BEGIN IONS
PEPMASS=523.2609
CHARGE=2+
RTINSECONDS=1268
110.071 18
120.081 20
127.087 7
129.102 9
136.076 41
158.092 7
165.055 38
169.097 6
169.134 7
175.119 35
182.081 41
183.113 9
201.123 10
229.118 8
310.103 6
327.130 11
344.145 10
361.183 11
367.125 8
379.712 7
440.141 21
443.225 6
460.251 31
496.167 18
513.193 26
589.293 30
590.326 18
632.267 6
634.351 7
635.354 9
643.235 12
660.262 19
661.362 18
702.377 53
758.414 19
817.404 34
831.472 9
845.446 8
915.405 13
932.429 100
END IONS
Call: IN(deam)DIEVGER
ID confidence: firm, 99%
Alternatives: none found
Modifications: deamidation on N2; Chemical formula: C43H72N12O18; Calculated monoisotopic mass: 1044.5088 Da; Mass error: -1.4 ppm; Bonds covered: 7 of 8; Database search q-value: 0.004; Observed mass: 1044.507 Da
Identified fragments: 175.119 (y1), 361.183 (y3), 460.251 (y4), 589.293 (y5), 702.377 (y6), 817.404 (y7), 932.429 (y8), 229.118 (b2), 344.145 (b3), 158.092 (y1-17), 443.225 (y4-17), 915.405 (y8-17), 201.123 (a2)

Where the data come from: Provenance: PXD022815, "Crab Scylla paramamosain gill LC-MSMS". Taxon: Scylla paramamosain. The digestion used trypsin. These are HCD spectra acquired on Orbitrap Fusion Lumos.